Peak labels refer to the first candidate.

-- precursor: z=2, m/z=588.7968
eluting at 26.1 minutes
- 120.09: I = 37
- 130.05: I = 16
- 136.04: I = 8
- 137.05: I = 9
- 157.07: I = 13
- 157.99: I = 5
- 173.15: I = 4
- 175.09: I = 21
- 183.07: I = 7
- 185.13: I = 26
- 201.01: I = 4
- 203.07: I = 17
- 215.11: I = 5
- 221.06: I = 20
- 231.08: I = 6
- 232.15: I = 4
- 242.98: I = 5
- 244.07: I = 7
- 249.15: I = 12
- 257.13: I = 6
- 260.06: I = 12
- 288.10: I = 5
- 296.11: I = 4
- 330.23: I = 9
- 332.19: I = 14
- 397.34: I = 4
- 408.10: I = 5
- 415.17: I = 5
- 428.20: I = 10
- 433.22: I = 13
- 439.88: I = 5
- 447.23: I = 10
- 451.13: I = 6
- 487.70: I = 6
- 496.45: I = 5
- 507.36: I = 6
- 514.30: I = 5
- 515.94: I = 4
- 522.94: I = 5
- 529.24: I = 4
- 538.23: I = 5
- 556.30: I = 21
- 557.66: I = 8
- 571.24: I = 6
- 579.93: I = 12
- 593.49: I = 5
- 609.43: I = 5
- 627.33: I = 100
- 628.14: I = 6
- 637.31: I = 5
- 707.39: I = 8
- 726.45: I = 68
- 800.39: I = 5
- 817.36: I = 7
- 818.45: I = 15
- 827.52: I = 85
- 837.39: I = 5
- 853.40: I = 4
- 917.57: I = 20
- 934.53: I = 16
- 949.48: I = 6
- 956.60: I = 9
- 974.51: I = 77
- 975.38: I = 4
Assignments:
| m/z | ion |
|---|---|
| 627.33 | y5 |
| 827.52 | y7 |
| 974.51 | y8 |
| 726.45 | y6 |
| 120.09 | imm F |
| 185.13 | y1 or b2-H2O |
| 556.30 | y4 |
| 175.09 | a2 |
| 203.07 | b2 |
| 332.19 | b3-H2O |
| 433.22 | b4-H2O |
| 579.93 | precursor-H2O 2+ |
| 428.20 | y3 |
| 956.60 | y8-H2O |
| 628.14 | y5 iso1 |
| 451.13 | b4 |
| 296.11 | y2-H2O |
Best match: TTFTVAQNER[Label:13C(6)15N(4)] (99%)
Formula: C43[13C]6H79N11[15N]4O18
Error: -1.7 ppm
Cleavages seen: 6 of 9
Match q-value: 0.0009

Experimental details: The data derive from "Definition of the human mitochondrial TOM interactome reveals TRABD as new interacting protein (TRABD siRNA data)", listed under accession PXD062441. Material from Homo sapiens was analysed. Experimental condition: strain: HEK293 Flp-In T-REx; material: whole cell lysate; medium: SILAC DMEM high glucose with 10% dialyzed FBS; time: 72 h after siRNA transfection; silac mix: TRABD siRNA versus non-targeting siRNA. The sample was digested using trypsin. These are HCD spectra acquired on Orbitrap Ascend. Expect fragment mass errors of up to 0.5 m/z.